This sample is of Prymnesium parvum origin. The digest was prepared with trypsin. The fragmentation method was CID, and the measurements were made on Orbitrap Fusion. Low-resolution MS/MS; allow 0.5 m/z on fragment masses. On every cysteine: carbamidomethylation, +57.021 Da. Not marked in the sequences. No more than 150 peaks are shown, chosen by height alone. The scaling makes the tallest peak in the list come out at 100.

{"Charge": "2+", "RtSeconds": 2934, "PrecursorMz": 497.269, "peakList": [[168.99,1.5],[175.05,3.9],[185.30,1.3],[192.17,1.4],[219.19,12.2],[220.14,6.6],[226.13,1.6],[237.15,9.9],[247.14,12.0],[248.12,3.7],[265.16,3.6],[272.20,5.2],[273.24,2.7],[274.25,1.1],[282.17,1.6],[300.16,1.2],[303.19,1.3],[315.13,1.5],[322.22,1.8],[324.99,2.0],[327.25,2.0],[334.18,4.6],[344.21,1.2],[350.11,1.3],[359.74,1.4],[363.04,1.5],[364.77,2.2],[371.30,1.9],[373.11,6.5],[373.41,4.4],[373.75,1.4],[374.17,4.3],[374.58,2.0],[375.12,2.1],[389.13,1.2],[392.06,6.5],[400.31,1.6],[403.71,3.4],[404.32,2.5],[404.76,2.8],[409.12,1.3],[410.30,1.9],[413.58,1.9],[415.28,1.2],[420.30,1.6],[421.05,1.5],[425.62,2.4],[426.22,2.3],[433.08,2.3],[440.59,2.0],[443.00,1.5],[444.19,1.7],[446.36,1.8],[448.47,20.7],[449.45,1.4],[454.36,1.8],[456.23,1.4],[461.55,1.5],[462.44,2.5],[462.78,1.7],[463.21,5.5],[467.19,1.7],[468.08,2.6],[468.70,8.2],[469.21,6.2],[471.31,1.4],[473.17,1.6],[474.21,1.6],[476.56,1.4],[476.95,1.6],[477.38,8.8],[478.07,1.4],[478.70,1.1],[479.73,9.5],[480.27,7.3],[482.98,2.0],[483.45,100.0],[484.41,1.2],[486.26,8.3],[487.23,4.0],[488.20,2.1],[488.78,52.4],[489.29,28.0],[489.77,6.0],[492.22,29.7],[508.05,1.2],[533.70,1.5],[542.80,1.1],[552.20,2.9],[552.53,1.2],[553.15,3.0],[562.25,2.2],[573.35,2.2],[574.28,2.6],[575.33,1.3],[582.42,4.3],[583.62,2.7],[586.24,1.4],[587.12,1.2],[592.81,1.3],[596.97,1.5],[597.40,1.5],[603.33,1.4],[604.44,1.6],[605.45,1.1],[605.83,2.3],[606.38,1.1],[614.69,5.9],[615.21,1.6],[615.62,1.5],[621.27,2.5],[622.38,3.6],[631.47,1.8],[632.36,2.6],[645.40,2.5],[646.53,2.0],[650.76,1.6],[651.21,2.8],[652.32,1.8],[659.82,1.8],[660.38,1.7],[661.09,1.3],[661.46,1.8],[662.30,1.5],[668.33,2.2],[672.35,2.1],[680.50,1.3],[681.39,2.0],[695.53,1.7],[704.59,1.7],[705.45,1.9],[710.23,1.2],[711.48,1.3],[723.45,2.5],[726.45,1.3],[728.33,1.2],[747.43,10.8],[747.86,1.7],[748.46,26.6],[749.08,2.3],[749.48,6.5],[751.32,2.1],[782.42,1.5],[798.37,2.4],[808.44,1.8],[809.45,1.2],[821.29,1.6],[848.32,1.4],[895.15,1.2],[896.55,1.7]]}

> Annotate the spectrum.
175.05 (y1); 219.19 (a2); 247.14 (b2); 272.20 (y2); 334.18 (b3); 480.27 (a5); 486.26 (y4); 573.35 (y5); 621.27 (b6); 747.43 (y7)

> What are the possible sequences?
VFSSSLTPR
Est. probability: 0.99

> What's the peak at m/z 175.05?
m/z 175.05 = y1; the last residue (R), charge 1+.

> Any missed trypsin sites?
The peptide contains none.